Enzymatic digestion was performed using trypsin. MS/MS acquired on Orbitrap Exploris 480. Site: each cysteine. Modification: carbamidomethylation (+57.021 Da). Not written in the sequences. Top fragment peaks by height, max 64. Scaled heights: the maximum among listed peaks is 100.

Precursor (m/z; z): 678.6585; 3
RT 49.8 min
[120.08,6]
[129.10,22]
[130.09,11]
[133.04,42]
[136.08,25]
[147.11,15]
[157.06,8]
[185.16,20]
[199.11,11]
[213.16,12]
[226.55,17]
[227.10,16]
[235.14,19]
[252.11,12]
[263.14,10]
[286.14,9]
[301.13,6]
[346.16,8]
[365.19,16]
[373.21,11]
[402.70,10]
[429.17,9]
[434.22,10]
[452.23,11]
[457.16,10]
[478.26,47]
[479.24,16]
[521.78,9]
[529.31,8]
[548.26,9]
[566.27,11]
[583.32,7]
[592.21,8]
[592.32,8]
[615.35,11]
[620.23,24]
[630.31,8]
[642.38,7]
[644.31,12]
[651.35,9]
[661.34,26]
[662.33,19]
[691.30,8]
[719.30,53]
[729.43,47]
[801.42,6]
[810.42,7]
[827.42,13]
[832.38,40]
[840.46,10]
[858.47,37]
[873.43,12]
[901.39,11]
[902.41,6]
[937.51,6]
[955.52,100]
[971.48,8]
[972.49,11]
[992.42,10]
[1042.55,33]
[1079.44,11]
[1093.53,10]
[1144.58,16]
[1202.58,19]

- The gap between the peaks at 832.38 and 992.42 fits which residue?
  The match is cysteine (C) with carbamidomethylation: gap 160.04, residue mass 160.03.

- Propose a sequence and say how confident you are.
  MGMHYVICSPESLRPEK
Estimated confidence: 99%

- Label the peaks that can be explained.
  129.10  y1-H2O
130.09  y1-NH3
133.04  imm(C(cam))
136.08  imm(Y)
147.11  y1
185.16  internal VI-CO
199.11  internal PE-CO
213.16  internal VI
227.10  internal PE
235.14  internal YV-CO
263.14  internal YV
301.13  internal HY
373.21  y3
429.17  a4
457.16  b4
478.26  y8++
521.78  y9++
529.31  y4
583.32  internal PESLR
620.23  b5
691.30  a6
719.30  b6
729.43  y6
832.38  b7
840.46  y7-H2O
858.47  y7
937.51  y8-H2O
955.52  y8
992.42  b8
1042.55  y9
1079.44  b9
1202.58  y10

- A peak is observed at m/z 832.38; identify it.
  m/z: 832.38 | Ion: b7 | Description: the first 7 residues (MGMHYVI), charge 1+

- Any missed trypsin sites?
  No, none.

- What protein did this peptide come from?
  Ornithine carbamoyltransferase (argF, H9UC34), residues 179 to 195.